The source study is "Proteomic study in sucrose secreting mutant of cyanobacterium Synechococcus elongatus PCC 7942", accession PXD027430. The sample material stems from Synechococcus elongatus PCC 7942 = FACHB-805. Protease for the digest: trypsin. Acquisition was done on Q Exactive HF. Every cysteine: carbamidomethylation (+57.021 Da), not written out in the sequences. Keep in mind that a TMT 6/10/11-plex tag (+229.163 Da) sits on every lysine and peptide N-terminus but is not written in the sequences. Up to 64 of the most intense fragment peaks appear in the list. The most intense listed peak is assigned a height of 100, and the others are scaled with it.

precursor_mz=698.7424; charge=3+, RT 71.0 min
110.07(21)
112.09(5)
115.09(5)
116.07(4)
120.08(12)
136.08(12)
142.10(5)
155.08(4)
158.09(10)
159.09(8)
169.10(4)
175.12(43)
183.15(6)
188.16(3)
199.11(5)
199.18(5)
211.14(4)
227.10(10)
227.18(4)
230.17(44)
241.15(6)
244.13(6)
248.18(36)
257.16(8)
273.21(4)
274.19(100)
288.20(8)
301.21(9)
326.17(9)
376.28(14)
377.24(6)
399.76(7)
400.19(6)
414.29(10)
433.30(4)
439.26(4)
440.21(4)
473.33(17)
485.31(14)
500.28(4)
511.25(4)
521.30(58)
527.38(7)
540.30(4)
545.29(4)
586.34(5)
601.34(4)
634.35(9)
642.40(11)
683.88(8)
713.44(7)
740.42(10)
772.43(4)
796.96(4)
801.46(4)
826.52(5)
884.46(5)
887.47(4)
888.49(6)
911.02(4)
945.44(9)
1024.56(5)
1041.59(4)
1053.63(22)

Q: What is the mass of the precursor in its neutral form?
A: 2093.205 Da, i.e. (m/z − 1.00728) × 3.

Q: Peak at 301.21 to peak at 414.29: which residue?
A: Gap of 113.08 observed, consistent with residue mass 113.08 for leucine or isoleucine (L/I).

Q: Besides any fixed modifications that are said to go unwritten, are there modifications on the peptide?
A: Negative.

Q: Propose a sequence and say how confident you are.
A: AILDRQDPEVLLIDVR
Assignment confidence: 0.99

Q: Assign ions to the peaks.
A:
imm. R-NH3 112.09
y(1)-NH3 158.09
y(1) 175.12
int(PE-CO) 199.11
int(IL-CO) 199.18
int(PE) 227.10
int(IL) 227.18
cleaved tag 230.17
y(2)-NH3 257.16
a(1) 273.21
y(2) 274.19
b(1) 301.21
int(PEV) 326.17
b(5)²⁺ 399.76
int(DRQ) 400.19
b(2) 414.29
int(PEVL) 439.26
b(7)²⁺ 521.30
b(3) 527.38
b(9)²⁺ 634.35
b(4) 642.40
b(10)²⁺ 683.88
b(11)²⁺ 740.42
b(12)²⁺ 796.96
b(14)²⁺ 911.02
b(7)-NH3 1024.56
b(7) 1041.59
y(9) 1053.63

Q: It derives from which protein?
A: Rhodanese-like (Synpcc7942_0158, Q31RX9), residues 291 to 306; it is shared, with other genes numbering 2.

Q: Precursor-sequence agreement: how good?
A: The m/z should be 698.7422 in theory, so the error is +0.3 ppm.

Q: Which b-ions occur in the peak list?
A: b1, b2, b3, b4, b5, b7, b9, b10, b11, b12 and b14.

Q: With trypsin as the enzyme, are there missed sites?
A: Count: 1. Location: after R5.